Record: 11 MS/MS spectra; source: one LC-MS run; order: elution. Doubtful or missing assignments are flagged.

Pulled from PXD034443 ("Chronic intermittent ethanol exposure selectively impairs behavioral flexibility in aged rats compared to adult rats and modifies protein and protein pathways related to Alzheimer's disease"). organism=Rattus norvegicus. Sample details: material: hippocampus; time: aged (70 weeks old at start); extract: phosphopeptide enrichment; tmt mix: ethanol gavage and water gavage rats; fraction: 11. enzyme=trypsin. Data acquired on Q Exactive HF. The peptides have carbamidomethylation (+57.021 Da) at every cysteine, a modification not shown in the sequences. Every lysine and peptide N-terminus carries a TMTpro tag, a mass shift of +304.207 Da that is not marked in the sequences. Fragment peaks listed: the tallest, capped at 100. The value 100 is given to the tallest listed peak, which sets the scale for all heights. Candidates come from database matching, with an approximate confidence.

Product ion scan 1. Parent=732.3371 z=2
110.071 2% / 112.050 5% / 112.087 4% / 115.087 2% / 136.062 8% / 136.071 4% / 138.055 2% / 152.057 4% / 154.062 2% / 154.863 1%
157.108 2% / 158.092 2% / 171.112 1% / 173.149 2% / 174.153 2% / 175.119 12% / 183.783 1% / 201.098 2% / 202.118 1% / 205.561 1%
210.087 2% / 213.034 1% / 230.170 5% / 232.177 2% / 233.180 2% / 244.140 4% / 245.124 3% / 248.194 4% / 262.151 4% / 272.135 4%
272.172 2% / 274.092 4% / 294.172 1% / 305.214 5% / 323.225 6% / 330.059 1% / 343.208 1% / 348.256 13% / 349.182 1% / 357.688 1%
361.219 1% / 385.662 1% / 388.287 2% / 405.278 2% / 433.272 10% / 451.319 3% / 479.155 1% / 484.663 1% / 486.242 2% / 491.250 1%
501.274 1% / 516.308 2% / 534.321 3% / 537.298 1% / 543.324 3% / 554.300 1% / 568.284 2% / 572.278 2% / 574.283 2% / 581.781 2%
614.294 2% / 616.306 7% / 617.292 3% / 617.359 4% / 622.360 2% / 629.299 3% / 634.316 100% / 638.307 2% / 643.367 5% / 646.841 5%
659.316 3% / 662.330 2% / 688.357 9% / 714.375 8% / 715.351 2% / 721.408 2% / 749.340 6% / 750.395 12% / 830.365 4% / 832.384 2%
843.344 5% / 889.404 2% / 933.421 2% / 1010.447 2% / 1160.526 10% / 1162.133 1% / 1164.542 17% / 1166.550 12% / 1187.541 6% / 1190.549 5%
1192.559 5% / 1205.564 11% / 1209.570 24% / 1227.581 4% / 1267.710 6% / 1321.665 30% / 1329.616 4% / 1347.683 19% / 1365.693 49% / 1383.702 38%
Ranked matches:
1) QTT(+79.97)DPTSSSR | probable
Peak assignments: 112.09 = imm R-NH3, 157.11 = y1-H2O, 158.09 = y1-NH3, 175.12 = y1, 244.14 = y2-H2O, 245.12 = y2-NH3, 262.15 = y2, 305.21 = tag ion, 349.18 = y3, 405.28 = a1, 433.27 = b1, 516.31 = b2-H2O, 534.32 = b2, 616.31 = y6-H2O, 617.29 = y6-NH3, 617.36 = b3-H3PO4, 634.32 = y6, 749.34 = y7, 830.37 = b4, 832.38 = y8-H3PO4, 933.42 = y9-H3PO4, 1010.45 = b6-H2O

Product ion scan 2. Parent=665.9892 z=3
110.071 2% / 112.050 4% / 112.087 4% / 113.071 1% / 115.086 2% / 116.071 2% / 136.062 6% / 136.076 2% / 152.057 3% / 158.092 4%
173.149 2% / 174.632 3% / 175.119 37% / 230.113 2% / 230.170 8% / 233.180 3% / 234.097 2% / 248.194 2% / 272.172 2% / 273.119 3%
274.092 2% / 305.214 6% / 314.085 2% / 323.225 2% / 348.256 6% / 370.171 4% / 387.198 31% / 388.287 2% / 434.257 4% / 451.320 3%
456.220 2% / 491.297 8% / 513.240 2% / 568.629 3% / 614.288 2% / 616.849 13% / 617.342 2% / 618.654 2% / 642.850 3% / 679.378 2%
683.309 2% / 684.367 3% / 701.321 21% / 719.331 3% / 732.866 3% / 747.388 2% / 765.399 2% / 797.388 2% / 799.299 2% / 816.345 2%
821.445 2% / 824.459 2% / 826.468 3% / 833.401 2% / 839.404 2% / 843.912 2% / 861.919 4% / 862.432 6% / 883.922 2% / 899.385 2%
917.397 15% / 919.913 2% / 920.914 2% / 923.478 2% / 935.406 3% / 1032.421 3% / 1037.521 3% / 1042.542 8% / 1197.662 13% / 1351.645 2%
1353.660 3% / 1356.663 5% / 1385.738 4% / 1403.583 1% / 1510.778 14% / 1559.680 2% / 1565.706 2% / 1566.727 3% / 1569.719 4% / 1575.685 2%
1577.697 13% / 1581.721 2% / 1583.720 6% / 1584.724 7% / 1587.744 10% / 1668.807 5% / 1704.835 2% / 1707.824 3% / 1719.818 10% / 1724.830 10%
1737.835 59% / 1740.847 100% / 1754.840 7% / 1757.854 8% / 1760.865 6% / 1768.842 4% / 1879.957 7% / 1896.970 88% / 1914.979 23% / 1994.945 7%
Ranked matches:
1) EKDTDSTGS(+79.97)PDR | probable
Peak assignments: 112.09 = imm R-NH3, 158.09 = y1-NH3, 175.12 = y1, 273.12 = y2-NH3, 305.21 = tag ion, 370.17 = y3-NH3, 387.20 = y3, 434.26 = b1, 456.22 = y4-H3PO4, 491.30 = b3 2+, 513.24 = y5-H3PO4, 614.29 = y6-H3PO4, 642.85 = b6 2+, 684.37 = b7-H2O 2+, 701.32 = y7-H3PO4, 732.87 = y11-H3PO4 2+, 799.30 = y7, 816.35 = y8-H3PO4, 862.43 = b11-H3PO4 2+, 917.40 = y9-H3PO4, 1032.42 = y10-H3PO4, 1197.66 = b5, 1385.74 = b7

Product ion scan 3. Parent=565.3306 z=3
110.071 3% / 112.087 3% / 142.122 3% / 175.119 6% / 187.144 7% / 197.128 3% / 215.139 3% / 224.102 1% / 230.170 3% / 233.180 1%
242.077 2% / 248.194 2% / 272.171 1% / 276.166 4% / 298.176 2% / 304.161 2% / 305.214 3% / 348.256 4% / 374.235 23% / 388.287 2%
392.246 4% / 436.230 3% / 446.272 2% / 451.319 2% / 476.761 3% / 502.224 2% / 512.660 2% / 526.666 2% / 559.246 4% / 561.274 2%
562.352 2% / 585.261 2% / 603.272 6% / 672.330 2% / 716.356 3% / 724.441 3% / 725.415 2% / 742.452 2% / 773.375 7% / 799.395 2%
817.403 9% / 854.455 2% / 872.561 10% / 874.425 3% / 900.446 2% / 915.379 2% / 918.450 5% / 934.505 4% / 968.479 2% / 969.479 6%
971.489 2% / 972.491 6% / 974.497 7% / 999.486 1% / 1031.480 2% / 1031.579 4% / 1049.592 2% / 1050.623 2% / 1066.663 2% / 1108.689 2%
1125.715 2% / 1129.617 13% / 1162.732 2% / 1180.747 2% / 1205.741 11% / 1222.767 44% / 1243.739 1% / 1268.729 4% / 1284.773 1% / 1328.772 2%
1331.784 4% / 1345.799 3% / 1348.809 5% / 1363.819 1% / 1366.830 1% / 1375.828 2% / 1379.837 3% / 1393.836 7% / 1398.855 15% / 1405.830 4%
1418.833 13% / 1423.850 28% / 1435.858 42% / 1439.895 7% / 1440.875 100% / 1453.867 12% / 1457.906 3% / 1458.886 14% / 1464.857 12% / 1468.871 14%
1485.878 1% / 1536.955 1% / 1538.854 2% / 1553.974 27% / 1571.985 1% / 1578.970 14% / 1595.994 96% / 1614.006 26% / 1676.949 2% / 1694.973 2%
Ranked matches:
1) S(+79.97)PPRPAKPR | probable
Peak assignments: 112.09 = imm R-NH3, 175.12 = y1, 272.17 = y2, 305.21 = tag ion, 724.44 = b4-H3PO4, 872.56 = y5, 972.49 = b6-H2O, 1108.69 = y7-NH3, 1125.72 = y7, 1205.74 = y8-NH3, 1222.77 = y8

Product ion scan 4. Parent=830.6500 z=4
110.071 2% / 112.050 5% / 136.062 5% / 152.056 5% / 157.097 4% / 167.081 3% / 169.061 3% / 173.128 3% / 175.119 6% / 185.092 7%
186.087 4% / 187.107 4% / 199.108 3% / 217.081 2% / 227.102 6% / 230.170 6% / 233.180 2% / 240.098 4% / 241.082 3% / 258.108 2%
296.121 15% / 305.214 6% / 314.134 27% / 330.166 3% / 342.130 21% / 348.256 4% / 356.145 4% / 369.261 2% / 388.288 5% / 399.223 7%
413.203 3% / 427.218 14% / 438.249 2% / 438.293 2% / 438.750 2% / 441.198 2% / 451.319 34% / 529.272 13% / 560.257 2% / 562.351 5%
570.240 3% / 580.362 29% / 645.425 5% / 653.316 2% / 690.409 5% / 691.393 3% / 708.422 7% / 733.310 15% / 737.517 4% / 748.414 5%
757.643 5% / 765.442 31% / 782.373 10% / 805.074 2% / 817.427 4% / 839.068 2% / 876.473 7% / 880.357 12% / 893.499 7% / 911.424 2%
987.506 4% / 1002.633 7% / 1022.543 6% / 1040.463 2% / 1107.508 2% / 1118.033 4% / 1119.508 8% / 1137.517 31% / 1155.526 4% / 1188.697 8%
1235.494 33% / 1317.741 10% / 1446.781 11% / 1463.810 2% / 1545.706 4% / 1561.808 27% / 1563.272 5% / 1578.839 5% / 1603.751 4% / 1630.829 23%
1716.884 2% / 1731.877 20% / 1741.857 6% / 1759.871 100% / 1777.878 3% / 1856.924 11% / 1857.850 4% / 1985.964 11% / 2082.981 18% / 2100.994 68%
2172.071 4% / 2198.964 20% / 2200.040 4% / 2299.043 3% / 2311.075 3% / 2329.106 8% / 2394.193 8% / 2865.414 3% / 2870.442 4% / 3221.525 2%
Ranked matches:
1) KHQGEEEDS(+79.97)EPEDVEQGQEK | secure
Peak assignments: 110.07 = imm H, 186.09 = internal-QG, 199.11 = internal-EP-CO, 227.10 = internal-EP, 240.10 = internal-EQ-H2O, 258.11 = internal-EQ, 305.21 = tag ion, 342.13 = internal-PED, 356.15 = internal-EPE, 369.26 = b1 2+, 438.25 = y5-H2O 2+, 438.75 = y5-H2O 2+ iso1, 441.20 = internal-PEDV, 451.32 = y1, 562.35 = y2-H2O, 570.24 = internal-PEDVE, 580.36 = y2, 690.41 = y3-H2O, 691.39 = y3-NH3, 708.42 = y3, 737.52 = b1, 748.41 = y4-NH3, 765.44 = y4, 876.47 = y5-NH3, 893.50 = y5, 1002.63 = b3, 1022.54 = y6, 1188.70 = b5, 1317.74 = b6, 1446.78 = b7, 1561.81 = b8, 1630.83 = b9-H3PO4, 1759.87 = b10-H3PO4, 1856.92 = b11-H3PO4, 1857.85 = b10, 1985.96 = b12-H3PO4, 2100.99 = b13-H3PO4, 2198.96 = b13, 2329.11 = b15-H3PO4

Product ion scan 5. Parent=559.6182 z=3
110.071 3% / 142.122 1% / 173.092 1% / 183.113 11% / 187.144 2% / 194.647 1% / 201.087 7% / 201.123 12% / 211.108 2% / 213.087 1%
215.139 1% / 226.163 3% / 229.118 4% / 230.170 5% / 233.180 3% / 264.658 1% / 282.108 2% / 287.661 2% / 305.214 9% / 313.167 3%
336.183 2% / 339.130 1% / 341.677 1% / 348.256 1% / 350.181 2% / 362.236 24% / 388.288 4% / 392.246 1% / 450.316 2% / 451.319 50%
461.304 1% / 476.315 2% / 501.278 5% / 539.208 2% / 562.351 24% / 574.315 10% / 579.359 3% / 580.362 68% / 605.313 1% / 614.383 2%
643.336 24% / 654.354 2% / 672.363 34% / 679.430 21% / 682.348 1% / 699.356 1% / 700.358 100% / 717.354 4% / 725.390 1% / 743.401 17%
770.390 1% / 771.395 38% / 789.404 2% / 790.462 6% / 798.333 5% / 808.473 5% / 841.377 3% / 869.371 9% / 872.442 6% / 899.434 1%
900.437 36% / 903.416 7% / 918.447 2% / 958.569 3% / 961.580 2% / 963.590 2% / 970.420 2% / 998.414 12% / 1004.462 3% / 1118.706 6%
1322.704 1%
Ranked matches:
1) GPDS(+79.97)GAEVEK | secure
Peak assignments: 173.09 = internal-AE-CO, 201.09 = internal-AE, 201.12 = internal-EV-CO, 211.11 = internal-EV-H2O, 213.09 = internal-PD, 226.16 = y1 2+, 229.12 = internal-EV, 305.21 = tag ion, 362.24 = b1, 451.32 = y1, 562.35 = y2-H2O, 574.32 = b3, 580.36 = y2, 643.34 = b4-H3PO4, 679.43 = y3, 700.36 = b5-H3PO4, 771.40 = b6-H3PO4, 790.46 = y4-H2O, 798.33 = b5, 808.47 = y4, 841.38 = a6, 869.37 = b6, 900.44 = b7-H3PO4, 970.42 = a7, 998.41 = b7

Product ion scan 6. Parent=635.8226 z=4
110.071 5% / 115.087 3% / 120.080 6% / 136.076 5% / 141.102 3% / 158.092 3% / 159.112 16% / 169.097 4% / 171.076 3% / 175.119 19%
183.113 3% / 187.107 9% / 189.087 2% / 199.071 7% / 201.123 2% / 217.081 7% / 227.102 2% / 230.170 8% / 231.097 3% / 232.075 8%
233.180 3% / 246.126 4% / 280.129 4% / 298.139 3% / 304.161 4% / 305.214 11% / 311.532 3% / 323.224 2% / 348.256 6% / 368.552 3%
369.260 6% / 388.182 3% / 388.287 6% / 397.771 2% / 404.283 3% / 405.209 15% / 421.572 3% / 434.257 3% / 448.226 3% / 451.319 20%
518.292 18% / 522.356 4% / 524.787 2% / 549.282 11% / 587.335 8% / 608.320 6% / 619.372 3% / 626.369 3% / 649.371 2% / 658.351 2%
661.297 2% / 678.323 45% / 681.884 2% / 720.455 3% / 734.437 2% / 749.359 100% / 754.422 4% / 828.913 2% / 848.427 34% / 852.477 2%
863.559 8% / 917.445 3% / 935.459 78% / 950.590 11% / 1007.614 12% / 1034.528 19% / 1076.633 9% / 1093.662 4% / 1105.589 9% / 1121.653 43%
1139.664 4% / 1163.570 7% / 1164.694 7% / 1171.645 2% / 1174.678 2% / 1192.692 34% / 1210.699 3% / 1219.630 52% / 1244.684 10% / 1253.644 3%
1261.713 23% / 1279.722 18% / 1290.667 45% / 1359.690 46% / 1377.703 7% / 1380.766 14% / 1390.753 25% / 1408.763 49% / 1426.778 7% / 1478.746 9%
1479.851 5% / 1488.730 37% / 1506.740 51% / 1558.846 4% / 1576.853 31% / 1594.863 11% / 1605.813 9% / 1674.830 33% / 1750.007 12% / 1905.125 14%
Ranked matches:
1) KGS(+79.97)SGNASEVSVACLTER | favoured
2) KGSS(+79.97)GNASEVSVACLTER | outside chance
Localization is not certain.
Peak assignments, assuming the first: 158.09 = y1-NH3, 159.11 = internal-VS-CO, 169.10 = internal-VS-H2O, 175.12 = y1, 187.11 = internal-VS, 189.09 = internal-SE-CO, 199.07 = internal-SE-H2O, 217.08 = internal-SE, 231.10 = internal-TE, 232.08 = internal-AC, 304.16 = y2, 305.21 = tag ion, 369.26 = b1 2+, 388.18 = y3-NH3, 397.77 = b2 2+, 405.21 = y3, 518.29 = y4, 524.79 = b4 2+, 661.30 = y5-NH3, 678.32 = y5, 749.36 = y6, 754.42 = b10-H3PO4 2+, 848.43 = y7, 863.56 = b3-H3PO4, 917.45 = y8-H2O, 935.46 = y8, 950.59 = b4-H3PO4, 1007.61 = b5-H3PO4, 1034.53 = y9, 1105.59 = b5, 1121.65 = b6-H3PO4, 1163.57 = y10, 1192.69 = b7-H3PO4, 1219.63 = b6, 1279.72 = b8-H3PO4, 1290.67 = b7, 1359.69 = b8-H2O, 1377.70 = b8, 1408.76 = b9-H3PO4, 1478.75 = a9, 1488.73 = b9-H2O, 1506.74 = b9, 1594.86 = b11-H3PO4, 1605.81 = b10, 1674.83 = b11-H2O

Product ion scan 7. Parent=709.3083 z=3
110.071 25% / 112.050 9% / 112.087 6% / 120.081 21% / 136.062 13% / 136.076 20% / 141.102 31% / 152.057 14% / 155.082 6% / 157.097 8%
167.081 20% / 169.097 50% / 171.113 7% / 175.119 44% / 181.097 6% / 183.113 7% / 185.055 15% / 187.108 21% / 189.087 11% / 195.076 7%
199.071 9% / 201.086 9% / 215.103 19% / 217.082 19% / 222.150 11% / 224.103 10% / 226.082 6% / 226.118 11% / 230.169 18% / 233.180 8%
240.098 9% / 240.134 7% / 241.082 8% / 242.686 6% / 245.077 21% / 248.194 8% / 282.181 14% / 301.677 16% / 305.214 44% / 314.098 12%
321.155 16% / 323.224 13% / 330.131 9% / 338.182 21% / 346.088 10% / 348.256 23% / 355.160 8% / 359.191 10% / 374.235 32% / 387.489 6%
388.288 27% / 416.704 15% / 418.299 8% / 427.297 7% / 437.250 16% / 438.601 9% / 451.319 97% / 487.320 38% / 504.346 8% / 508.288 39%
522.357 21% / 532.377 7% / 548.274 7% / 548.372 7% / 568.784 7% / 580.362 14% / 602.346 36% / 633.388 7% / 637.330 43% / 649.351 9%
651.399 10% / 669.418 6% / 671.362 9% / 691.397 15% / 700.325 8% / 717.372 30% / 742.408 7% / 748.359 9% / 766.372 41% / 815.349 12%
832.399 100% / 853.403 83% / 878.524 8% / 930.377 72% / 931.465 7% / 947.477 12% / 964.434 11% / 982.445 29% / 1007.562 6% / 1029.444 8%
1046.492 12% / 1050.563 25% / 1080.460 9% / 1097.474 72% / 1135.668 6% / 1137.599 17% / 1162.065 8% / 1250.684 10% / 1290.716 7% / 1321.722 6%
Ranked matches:
1) S(+79.97)IDDDVDESEEAVYR | secure
Peak assignments: 112.09 = imm R-NH3, 136.08 = imm Y, 171.11 = internal-AV, 175.12 = y1, 187.11 = internal-DV-CO, 189.09 = internal-ES-CO, 199.07 = internal-ES-H2O, 201.09 = internal-EA, 215.10 = internal-DV, 217.08 = internal-ES, 245.08 = internal-DE, 305.21 = tag ion, 321.16 = y2-NH3, 330.13 = internal-DDV, 338.18 = y2, 346.09 = internal-DDD, 437.25 = y3, 487.32 = b2-H3PO4, 508.29 = y4, 602.35 = b3-H3PO4, 637.33 = y5, 700.33 = b3, 717.37 = b4-H3PO4, 748.36 = y6-H2O, 766.37 = y6, 815.35 = b4, 832.40 = b5-H3PO4, 853.40 = y7, 930.38 = b5, 931.47 = b6-H3PO4, 964.43 = y8-H2O, 982.45 = y8, 1029.44 = b6, 1046.49 = b7-H3PO4, 1097.47 = y9

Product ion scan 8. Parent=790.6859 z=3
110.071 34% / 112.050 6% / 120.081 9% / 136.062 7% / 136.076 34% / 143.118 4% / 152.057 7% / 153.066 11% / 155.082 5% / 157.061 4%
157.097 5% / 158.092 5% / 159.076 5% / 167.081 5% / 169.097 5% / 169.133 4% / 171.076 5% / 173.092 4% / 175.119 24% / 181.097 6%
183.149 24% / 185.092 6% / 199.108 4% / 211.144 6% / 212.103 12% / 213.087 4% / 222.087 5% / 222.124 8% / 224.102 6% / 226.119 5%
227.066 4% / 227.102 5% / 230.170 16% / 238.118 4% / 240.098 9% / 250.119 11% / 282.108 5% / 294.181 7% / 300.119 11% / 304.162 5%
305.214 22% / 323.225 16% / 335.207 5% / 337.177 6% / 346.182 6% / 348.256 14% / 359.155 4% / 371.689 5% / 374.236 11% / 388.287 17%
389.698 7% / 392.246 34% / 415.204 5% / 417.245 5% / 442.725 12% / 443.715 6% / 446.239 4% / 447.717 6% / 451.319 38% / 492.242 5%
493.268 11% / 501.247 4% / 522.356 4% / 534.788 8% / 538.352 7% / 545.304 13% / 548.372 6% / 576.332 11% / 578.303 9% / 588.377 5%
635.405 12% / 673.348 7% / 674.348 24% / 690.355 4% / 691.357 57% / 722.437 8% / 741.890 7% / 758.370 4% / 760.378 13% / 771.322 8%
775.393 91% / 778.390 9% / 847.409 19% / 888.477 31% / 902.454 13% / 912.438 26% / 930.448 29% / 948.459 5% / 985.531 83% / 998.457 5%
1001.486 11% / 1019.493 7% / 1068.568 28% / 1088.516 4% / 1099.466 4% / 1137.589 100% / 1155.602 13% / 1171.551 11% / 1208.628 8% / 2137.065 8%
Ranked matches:
1) SPSDSS(+79.97)TAST(+79.97)PITEQIER | favoured
2) SPSDSST(+79.97)AST(+79.97)PITEQIER | outside chance
Localization is not certain.
Peak assignments, assuming the first: 158.09 = y1-NH3, 175.12 = y1, 282.11 = internal-PSD-H2O, 300.12 = internal-PSD, 304.16 = y2, 305.21 = tag ion, 359.16 = internal-TEQ, 392.25 = b1, 417.25 = y3, 493.27 = y8 2+, 534.79 = y9-H3PO4 2+, 545.30 = y4, 576.33 = b3, 578.30 = y10-H3PO4 2+, 673.35 = b4-H2O, 674.35 = y5, 691.36 = b4, 758.37 = y6-NH3, 760.38 = b5-H2O, 775.39 = y6, 778.39 = b5, 847.41 = b6-H3PO4, 888.48 = y7, 948.46 = b7-H3PO4, 985.53 = y8, 1019.49 = b8-H3PO4, 1068.57 = y9-H3PO4, 1099.47 = b8-H2O, 1155.60 = y10-H3PO4

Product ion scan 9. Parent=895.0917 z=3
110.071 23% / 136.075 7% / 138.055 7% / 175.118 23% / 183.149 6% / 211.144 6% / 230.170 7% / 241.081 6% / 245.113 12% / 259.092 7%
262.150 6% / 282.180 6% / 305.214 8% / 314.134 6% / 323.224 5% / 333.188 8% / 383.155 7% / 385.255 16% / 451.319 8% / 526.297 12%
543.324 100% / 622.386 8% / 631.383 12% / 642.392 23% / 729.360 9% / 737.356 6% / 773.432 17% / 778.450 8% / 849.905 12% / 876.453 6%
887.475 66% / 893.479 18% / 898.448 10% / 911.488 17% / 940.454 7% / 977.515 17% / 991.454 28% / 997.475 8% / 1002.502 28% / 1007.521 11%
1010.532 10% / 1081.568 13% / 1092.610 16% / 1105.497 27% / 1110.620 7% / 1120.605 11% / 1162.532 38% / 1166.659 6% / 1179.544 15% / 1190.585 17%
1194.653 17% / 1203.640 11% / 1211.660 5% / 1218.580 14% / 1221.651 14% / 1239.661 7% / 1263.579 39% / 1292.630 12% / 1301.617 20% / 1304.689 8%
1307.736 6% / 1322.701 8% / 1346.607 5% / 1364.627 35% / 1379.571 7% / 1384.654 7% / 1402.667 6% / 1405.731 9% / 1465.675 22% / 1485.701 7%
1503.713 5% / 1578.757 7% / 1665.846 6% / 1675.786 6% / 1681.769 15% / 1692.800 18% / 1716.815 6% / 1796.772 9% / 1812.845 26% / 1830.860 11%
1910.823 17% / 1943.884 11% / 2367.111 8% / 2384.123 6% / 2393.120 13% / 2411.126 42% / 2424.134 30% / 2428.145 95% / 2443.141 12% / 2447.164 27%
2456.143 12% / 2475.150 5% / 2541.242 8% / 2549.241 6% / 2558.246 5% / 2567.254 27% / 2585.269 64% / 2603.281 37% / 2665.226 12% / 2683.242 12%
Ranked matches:
1) TRS(+79.97)FDNLTTTCDNMVPLASR | favoured
2) T(+79.97)RSFDNLTTTCDNMVPLASR | outside chance
Localization is not certain.
Peak assignments, assuming the first: 175.12 = y1, 183.15 = internal-PL-CO, 211.14 = internal-PL, 262.15 = y2, 282.18 = internal-PLA, 305.21 = tag ion, 333.19 = y3, 526.30 = y5-NH3, 543.32 = y5, 631.38 = b3-H3PO4, 642.39 = y6, 729.36 = b3, 773.43 = y7, 778.45 = b4-H3PO4, 849.91 = b12-H3PO4 2+, 887.48 = y8, 893.48 = b5-H3PO4, 991.45 = b5, 1002.50 = y9, 1007.52 = b6-H3PO4, 1105.50 = b6, 1120.61 = b7-H3PO4, 1162.53 = y10, 1190.59 = a7, 1218.58 = b7, 1221.65 = b8-H3PO4, 1263.58 = y11, 1301.62 = b8-H2O, 1322.70 = b9-H3PO4, 1346.61 = y12-H2O, 1364.63 = y12, 1402.67 = b9-H2O, 1465.68 = y13, 1503.71 = b10-H2O, 1578.76 = y14, 1675.79 = y15-NH3, 1692.80 = y15, 1796.77 = b12, 1812.85 = b13-H3PO4, 1910.82 = b13, 1943.88 = b14-H3PO4, 2683.24 = p

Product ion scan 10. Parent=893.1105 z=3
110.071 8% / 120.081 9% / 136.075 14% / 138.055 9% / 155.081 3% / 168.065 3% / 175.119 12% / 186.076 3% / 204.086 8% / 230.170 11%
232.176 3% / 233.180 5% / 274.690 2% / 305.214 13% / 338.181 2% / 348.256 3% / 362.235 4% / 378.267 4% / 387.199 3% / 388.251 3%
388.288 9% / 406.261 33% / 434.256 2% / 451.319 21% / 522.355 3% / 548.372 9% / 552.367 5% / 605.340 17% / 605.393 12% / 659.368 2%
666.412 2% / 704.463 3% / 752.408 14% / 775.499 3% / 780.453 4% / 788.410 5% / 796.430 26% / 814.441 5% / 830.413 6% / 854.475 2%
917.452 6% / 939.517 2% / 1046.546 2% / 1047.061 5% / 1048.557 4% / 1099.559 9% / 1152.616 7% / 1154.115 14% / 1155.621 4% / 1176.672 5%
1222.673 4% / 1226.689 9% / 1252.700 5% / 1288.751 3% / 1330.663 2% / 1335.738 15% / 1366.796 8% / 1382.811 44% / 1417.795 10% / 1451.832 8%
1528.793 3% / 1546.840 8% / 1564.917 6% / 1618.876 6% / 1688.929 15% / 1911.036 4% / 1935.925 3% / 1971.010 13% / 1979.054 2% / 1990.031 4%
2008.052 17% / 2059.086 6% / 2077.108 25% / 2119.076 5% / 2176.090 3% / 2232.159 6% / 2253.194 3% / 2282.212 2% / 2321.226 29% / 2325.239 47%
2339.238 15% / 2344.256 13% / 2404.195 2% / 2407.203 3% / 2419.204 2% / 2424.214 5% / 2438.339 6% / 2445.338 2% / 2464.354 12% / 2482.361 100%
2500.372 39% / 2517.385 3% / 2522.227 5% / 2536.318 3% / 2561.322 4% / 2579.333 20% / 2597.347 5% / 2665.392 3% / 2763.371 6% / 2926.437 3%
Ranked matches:
1) TPS(+79.97)SEEIS(+79.97)PTKFPGLYR | uncertain
2) TPSS(+79.97)EEIS(+79.97)PTKFPGLYR | uncertain
Localization is not certain.
Peak assignments, assuming the first: 120.08 = imm F, 136.08 = imm Y, 175.12 = y1, 305.21 = tag ion, 338.18 = y2, 378.27 = a1, 406.26 = b1, 605.34 = y5, 659.37 = b4-H3PO4, 752.41 = y6, 788.41 = b5-H3PO4, 917.45 = b6-H3PO4, 1382.81 = y9, 1451.83 = y10-H3PO4, 1564.92 = y11-H3PO4

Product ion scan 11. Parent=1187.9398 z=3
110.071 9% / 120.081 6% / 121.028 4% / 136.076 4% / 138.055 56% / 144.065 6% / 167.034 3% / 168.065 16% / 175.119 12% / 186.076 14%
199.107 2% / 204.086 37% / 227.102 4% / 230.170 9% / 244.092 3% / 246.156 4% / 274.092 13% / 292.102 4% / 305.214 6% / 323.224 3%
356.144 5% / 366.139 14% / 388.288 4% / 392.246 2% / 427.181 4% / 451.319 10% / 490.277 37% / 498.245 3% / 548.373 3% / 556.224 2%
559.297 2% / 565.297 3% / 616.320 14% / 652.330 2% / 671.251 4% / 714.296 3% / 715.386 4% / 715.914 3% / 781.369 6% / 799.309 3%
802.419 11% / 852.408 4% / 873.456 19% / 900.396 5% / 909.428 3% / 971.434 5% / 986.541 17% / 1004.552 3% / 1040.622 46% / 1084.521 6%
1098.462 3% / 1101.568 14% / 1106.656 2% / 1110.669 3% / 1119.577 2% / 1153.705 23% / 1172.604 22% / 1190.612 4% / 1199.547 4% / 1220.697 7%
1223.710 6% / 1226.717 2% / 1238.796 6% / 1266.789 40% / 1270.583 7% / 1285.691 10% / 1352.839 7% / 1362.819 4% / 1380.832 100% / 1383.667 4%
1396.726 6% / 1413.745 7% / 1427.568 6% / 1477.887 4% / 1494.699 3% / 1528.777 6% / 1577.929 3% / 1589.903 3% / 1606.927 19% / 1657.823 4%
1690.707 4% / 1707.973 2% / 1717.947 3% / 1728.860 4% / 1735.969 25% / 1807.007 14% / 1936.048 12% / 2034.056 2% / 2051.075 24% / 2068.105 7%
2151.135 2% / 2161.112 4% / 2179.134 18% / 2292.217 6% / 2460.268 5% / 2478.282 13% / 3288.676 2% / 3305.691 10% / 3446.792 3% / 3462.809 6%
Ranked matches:
1) SKTDLLNPEEAEDQLADIASVGS(+79.97)PFAR | secure
Peak assignments: 120.08 = imm F, 175.12 = y1, 199.11 = internal-PE-CO, 227.10 = internal-PE, 244.09 = internal-DQ, 246.16 = y2, 305.21 = tag ion, 356.14 = internal-PEE, 392.25 = b1, 427.18 = internal-PEEA, 490.28 = y4, 556.22 = internal-PEEAE, 559.30 = y5-H3PO4, 616.32 = y6-H3PO4, 671.25 = internal-PEEAED, 714.30 = y6, 715.39 = y7-H3PO4, 802.42 = y8-H3PO4, 873.46 = y9-H3PO4, 900.40 = y8, 971.43 = y9, 986.54 = y10-H3PO4, 1040.62 = b4, 1084.52 = y10, 1101.57 = y11-H3PO4, 1153.71 = b5, 1172.60 = y12-H3PO4, 1199.55 = y11, 1238.80 = a6, 1266.79 = b6, 1270.58 = y12, 1285.69 = y13-H3PO4, 1352.84 = a7, 1362.82 = b7-H2O, 1380.83 = b7, 1383.67 = y13, 1413.75 = y14-H3PO4, 1477.89 = b8, 1494.70 = y14-NH3, 1528.78 = y15-H3PO4, 1589.90 = b9-NH3, 1606.93 = b9, 1657.82 = y16-H3PO4, 1707.97 = a10, 1717.95 = b10-H2O, 1728.86 = y17-H3PO4, 1735.97 = b10, 1807.01 = b11, 1936.05 = b12, 2034.06 = b13-NH3, 2051.08 = b13, 2151.14 = a14, 2161.11 = b14-H2O, 2179.13 = b14, 2292.22 = b15, 2460.27 = b17-H2O, 2478.28 = b17